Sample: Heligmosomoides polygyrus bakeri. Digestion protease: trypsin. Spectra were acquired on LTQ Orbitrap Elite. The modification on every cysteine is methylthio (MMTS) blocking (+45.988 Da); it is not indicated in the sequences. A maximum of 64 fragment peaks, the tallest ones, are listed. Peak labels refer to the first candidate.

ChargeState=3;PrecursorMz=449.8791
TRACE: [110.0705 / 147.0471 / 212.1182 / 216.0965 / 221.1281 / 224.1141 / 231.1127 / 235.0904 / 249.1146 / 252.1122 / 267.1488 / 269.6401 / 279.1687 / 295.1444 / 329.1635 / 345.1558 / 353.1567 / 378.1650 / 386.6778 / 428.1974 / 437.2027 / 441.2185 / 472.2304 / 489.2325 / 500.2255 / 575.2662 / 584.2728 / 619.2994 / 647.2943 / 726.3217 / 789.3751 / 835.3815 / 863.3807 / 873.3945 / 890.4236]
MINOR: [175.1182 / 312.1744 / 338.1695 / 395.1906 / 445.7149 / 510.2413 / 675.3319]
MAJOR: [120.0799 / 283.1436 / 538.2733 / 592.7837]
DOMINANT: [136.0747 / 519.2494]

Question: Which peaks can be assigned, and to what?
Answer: [(175.1182, "y1+"), (312.1744, "y2+"), (441.2185, "y3+"), (538.2733, "y4+"), (269.6401, "y4++"), (675.3319, "y5+"), (338.1695, "y5++"), (789.3751, "y6+"), (395.1906, "y6++"), (890.4236, "y7+"), (445.7149, "y7++"), (519.2494, "y8++"), (592.7837, "y9++"), (329.1635, "y5-H2O++"), (386.6778, "y6-NH3++"), (873.3945, "y7-NH3+"), (437.2027, "y7-NH3++"), (510.2413, "y8-H2O++"), (584.2728, "y9-NH3++"), (283.1436, "a2+"), (216.0965, "int. TN"), (267.1488, "int. FF-CO"), (295.1444, "int. FF"), (353.1567, "int. TNH"), (500.2255, "int. FTNH"), (110.0705, "imm. H"), (120.0799, "imm. F"), (136.0747, "imm. Y")]

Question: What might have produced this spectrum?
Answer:
  YFFTNHPEHR - 99%

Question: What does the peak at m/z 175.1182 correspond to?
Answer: m/z 175.1182, ion y1+, the last residue (R), charge 1+.

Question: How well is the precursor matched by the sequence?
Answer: The calculated value is m/z 449.8791, and the resulting error is -0.1 ppm.

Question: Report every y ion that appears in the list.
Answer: y1, y2, y3, y4, y5, y6, y7, y8 and y9.

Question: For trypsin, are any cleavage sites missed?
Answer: Zero.